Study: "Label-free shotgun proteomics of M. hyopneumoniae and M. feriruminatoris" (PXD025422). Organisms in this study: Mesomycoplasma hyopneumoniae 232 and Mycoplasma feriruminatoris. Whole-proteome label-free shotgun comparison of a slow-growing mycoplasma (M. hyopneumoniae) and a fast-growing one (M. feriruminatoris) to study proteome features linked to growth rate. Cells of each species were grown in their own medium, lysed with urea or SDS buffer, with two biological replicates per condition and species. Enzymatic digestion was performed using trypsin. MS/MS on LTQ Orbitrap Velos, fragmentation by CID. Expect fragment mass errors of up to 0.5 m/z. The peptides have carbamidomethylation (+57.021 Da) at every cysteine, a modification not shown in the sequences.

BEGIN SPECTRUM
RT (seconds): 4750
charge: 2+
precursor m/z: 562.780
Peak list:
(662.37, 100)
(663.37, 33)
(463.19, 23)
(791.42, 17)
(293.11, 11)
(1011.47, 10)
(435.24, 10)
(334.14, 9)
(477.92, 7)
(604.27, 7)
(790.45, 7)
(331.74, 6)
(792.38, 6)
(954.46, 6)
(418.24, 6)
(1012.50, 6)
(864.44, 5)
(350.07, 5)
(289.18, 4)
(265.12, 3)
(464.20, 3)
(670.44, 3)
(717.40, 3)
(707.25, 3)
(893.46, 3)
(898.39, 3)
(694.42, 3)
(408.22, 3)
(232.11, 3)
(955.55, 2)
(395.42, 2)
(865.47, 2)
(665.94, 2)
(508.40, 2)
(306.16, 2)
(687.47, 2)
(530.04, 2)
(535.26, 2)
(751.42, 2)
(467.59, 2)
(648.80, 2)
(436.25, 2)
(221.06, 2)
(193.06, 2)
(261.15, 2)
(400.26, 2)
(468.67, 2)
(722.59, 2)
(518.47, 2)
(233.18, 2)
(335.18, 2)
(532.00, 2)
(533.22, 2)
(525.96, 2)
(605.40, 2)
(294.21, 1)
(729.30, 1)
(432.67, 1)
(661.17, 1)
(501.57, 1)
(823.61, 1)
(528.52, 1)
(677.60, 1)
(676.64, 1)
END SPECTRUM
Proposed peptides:
1. IGYEPFWGR - 99%
Modified residues: none
Monoisotopic mass: 1123.5451 Da
Species: Mesomycoplasma hyopneumoniae
Observed mass: 1123.545 Da
Stretches of unproven order: P5-F6, G8-R9
Fragment annotation:
y2	232.11
a3	306.16
y5++	331.74
b3	334.14
y3	418.24
a4	435.24
b4	463.19
b4 iso1	464.20
y7++	477.92
y5	662.37
y5 iso1	663.37
b6	707.25
y6	791.42
y6 iso1	792.38
b7	893.46
y7	954.46
y7 iso1	955.55
y8	1011.47
y8 iso1	1012.50